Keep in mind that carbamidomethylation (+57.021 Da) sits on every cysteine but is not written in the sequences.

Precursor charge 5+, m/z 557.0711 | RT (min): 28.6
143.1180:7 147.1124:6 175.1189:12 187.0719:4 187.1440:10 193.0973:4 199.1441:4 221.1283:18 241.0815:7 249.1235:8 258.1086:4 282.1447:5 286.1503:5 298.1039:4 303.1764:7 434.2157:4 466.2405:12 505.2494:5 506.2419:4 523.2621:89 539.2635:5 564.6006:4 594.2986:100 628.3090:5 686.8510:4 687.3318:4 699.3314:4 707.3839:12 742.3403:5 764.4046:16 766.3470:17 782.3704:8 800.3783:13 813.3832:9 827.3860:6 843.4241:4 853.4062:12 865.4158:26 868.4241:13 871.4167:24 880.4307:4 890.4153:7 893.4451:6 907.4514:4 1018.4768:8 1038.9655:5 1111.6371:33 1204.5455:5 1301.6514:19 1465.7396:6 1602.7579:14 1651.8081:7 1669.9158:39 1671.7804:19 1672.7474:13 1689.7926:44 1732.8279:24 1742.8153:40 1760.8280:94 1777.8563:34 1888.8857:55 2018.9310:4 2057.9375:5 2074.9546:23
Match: AGPAHAGHTAPMRPSYSAQEGLAGYQR (prob. 0.99)
Mods: none | Calculated monoisotopic mass: 2780.3201 Da | Precursor error: -0.4 ppm | Protein: Tensin-1 (TNS1, Q9HBL0) | Species: Homo sapiens | Precursor neutral mass: 2780.319 Da
Matched peaks:
y1: 175.1189
internal-EG: 187.0719
internal-QE: 258.1086
y2-NH3: 286.1503
y2: 303.1764
b5: 434.2157
y3: 466.2405
b6: 505.2494
y4: 523.2621
y5: 594.2986
b13++: 628.3090
b8: 699.3314
y6: 707.3839
y7: 764.4046
b9-H2O: 782.3704
b9: 800.3783
a10: 843.4241
b10-H2O: 853.4062
b10: 871.4167
y8: 893.4451
b16: 1602.7579
b17-H2O: 1671.7804
b17: 1689.7926
a18: 1732.8279
b18-H2O: 1742.8153
b18: 1760.8280
b19: 1888.8857
b21-NH3: 2057.9375
b21: 2074.9546

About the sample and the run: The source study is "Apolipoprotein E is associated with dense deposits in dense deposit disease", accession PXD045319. Sampled organism(s): Homo sapiens. Enzymatic digestion was performed using trypsin.